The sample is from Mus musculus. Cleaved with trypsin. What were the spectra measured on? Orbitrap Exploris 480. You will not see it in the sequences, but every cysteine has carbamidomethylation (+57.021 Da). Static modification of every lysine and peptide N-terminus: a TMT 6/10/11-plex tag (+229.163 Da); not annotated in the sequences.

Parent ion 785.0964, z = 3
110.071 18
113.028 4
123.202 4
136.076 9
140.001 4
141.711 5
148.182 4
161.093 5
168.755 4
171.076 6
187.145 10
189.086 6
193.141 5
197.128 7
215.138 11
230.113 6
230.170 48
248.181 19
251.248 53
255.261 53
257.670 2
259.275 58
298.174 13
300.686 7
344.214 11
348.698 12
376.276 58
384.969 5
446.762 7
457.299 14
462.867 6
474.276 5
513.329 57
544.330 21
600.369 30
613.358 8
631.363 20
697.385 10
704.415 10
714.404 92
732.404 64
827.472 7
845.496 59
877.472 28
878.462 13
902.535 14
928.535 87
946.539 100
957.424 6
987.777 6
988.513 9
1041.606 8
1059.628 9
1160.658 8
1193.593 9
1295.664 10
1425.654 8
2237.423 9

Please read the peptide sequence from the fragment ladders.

The precursor at m/z 785.0964, charge 3+, has a neutral mass of 2352.267 Da.

y fragments, read from the C-terminus, starting with one water and one proton (19.018):
y1 376.276: +357.258 = K(+229.16)
y2 513.329: +137.053 = H
y3 600.369: +87.040 = S
y4 714.404: +114.035 = N
y5 877.472: +163.068 = Y
y(n) 1193.593: +316.121 = a gap that could be C(+57.02) + R
Gap between the last y ion and the whole peptide (MH+): 1159.68 = residues not identified by this step

Here is the b series, read from the N-terminus and starting from a proton (1.007):
b1 344.214: +343.207 = N with the terminal +229.16
b2 457.299: +113.085 = L/I
b3 544.330: +87.031 = S
b4 631.363: +87.033 = S
b5 732.404: +101.041 = T
b6 845.496: +113.092 = L/I
b7 946.539: +101.043 = T
b8 1059.628: +113.089 = L/I
b9 1160.658: +101.030 = T

Partial sequence: NLSSTLTLT{316.121}YNSHK. Read L as L or I.

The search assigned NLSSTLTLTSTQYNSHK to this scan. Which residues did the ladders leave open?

316.121: STQ, 316.138 by calculation
Its calculated mass is 2352.269 Da, and the precursor gives 2352.267.

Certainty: almost certain
What each peak is:
mz,ion
110.071,immonium H
136.076,immonium Y
161.093,int. ST-CO
171.076,int. ST-H2O
187.145,int. TL-CO
189.086,int. ST
197.128,int. TL-H2O
215.138,int. TL
230.113,int. TQ
230.170,cleaved tag
300.686,y3++
344.214,b1
348.698,y4-H2O++
376.276,y1
457.299,b2
513.329,y2
544.330,b3
600.369,y3
613.358,b4-H2O
631.363,b4
697.385,y4-NH3
704.415,a5
714.404,y4
732.404,b5
827.472,b6-H2O
845.496,b6
877.472,y5
928.535,b7-H2O
946.539,b7
988.513,y6-NH3
1041.606,b8-H2O
1059.628,b8
1160.658,b9
1193.593,y8